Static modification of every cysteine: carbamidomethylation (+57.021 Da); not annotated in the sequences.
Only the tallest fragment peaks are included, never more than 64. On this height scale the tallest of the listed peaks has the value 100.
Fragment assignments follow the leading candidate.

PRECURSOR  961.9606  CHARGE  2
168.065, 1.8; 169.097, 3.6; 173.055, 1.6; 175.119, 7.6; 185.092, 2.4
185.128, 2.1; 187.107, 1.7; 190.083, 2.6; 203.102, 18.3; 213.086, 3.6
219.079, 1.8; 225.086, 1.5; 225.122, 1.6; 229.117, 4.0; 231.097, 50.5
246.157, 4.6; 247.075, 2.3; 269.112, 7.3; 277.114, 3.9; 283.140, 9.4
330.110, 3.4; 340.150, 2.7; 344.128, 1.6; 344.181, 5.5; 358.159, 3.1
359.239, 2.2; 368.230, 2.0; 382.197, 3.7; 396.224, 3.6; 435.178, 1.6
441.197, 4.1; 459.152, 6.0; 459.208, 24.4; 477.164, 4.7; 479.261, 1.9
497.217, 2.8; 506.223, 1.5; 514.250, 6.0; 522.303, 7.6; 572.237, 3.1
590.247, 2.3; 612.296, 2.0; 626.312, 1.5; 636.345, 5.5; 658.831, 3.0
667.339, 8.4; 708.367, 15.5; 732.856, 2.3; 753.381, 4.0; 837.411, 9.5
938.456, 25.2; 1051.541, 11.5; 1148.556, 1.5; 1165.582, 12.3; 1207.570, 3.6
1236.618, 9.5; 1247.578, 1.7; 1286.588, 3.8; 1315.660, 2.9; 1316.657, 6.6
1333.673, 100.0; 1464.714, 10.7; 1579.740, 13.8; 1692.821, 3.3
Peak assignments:
* 175.119 = y1 +R
* 246.157 = y2 +A
* 359.239 = y3 +I
* 522.303 = y4 +Y
* 708.367 = y6 +GE
* 837.411 = y7 +E
* 938.456 = y8 +T
* 1051.541 = y9 +L
* 1165.582 = y10 +N
* 1236.618 = y11 +A
* 1333.673 = y12 +P
* 667.339 = y12++
* 1464.714 = y13 +M
* 732.856 = y13++
* 1579.740 = y14 +D
* 1692.821 = y15 +I
* 231.097 = b2 +TE
* 344.181 = b3 +I
* 459.208 = b4 +D
* 590.247 = b5 +M
* 1148.556 = y10-NH3
* 1315.660 = y12-H2O
* 1316.657 = y12-NH3
* 658.831 = y12-NH3++
* 213.086 = b2-H2O
* 441.197 = b4-H2O
* 572.237 = b5-H2O
* 203.102 = a2
* 169.097 = PA internal
* 185.128 = IA internal
* 219.079 = DM-CO internal
* 229.117 = ID internal
* 247.075 = DM internal
* 283.140 = PAN internal
* 340.150 = EID-H2O internal
* 344.128 = DMP internal
* 358.159 = EID internal
* 396.224 = PANL internal
* 626.312 = PANLTE internal
Leading candidate: TEIDMPANLTEGEYIAR, 99%
Modifications: none | Precursor mass error: -1.3 ppm | Order not fixed by the main ion series: T1-E2, G12-E13

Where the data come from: Species in the dataset: Alteromonas macleodii and Ruegeria pomeroyi DSS-3. Experimental condition: strain: DSS-3; material: cells; medium: acetate. For digestion, trypsin was used. The instrument used was Orbitrap Fusion.